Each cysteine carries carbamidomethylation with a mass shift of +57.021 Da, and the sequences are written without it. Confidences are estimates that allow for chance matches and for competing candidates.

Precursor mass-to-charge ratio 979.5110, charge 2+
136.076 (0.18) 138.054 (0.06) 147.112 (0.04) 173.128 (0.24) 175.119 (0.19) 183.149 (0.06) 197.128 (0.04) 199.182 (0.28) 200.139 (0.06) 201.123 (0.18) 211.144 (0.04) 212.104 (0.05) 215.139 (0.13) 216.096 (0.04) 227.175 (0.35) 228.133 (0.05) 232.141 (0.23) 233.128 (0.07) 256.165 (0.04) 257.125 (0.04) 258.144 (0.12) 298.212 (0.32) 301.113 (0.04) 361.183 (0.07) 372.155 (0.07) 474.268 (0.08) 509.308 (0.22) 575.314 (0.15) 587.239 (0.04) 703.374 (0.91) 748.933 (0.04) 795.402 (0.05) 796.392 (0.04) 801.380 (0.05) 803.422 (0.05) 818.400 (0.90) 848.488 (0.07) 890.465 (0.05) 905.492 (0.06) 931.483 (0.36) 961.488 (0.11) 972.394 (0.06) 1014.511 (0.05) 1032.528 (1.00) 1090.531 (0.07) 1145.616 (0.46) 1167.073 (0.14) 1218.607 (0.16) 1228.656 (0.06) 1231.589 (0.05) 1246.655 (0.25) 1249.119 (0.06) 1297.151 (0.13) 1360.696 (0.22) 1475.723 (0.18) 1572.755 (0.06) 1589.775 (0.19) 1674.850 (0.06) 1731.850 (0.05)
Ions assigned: 1032.528 = y10; 703.374 = y7; 818.400 = y8; 1145.616 = y11; 931.483 = y9; 227.175 = b2; 298.212 = b3; 199.182 = a2; 1246.655 = y12; 232.141 = y2; 1360.696 = y13; 175.119 = y1; 1589.775 = y15; 1475.723 = y14; 575.314 = y5; 215.139 = TI internal; 474.268 = y4; 361.183 = y3; 1228.656 = y12-H2O; 1572.755 = y15-NH3; 1014.511 = y10-H2O; 801.380 = y8-NH3; 1731.850 = y17; 197.128 = TI-H2O internal; 257.125 = AAN internal; 301.113 = AND internal; 216.096 = NT internal; 256.165 = LAA internal
Possible identities:
#1 LLAANDNTITLN(+0.98)GATLEGR, 99%
Elemental formula: C82H140N24O31 | Calculated monoisotopic mass: 1957.0116 Da | Precursor error: -2.1 ppm | Explained intensity: 72% | Bonds covered: 16 of 18 | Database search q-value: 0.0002 | Organism: Dreissena polymorpha | Measured neutral mass: 1957.007 Da

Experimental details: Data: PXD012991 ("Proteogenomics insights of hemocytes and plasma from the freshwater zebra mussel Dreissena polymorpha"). Species: Dreissena polymorpha. Digestion of the proteins employed trypsin. Instrument = Q Exactive.